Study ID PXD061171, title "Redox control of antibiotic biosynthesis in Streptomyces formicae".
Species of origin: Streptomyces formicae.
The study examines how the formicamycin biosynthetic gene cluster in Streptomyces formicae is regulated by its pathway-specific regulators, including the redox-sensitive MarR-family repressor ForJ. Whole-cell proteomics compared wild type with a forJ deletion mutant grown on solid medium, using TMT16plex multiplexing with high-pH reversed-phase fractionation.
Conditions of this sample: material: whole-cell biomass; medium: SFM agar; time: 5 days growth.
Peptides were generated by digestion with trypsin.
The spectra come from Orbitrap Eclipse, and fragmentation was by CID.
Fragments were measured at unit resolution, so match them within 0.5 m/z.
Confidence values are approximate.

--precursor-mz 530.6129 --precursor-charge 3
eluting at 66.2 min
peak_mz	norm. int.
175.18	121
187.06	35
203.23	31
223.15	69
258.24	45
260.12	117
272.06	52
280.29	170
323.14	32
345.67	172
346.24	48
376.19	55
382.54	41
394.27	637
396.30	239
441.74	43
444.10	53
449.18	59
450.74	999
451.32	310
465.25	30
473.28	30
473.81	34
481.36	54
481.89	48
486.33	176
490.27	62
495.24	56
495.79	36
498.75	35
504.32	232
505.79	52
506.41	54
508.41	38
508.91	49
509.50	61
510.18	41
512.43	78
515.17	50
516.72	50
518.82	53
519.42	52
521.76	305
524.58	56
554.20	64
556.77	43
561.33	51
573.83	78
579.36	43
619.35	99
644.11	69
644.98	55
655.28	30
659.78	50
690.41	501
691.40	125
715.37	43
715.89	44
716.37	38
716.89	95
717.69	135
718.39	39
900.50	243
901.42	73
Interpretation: [+304.2071]-AQGEPLAEWER [near certain]
Chemical formula: C64[13C]7H109N17[15N]2O22
Calculated mass: 1588.8170 Da
Precursor mass error: -0.1 ppm
Matched intensity: 48%
Bonds covered: 8 of 10
From protein: Small ribosomal subunit protein uS2 (rpsB, A0A291QG86)
Position in protein: 243-253
Species: Streptomyces formicae
Measured neutral mass: 1588.817 Da
Peak annotations: 175.18: y_1+ | 490.27: y_3+ | 619.35: y_4+ | 345.67: y_5++ | 376.19: b_1+ | 504.32: b_2+ | 561.33: b_3+ | 394.27: b_5++ | 473.28: y_3-NH3+ | 450.74: y_7++ or b_6++ | 486.33: b_7++ or b_2-H2O+ | 690.41: b_4+ or y_5+ | 900.50: y_7+ or b_6+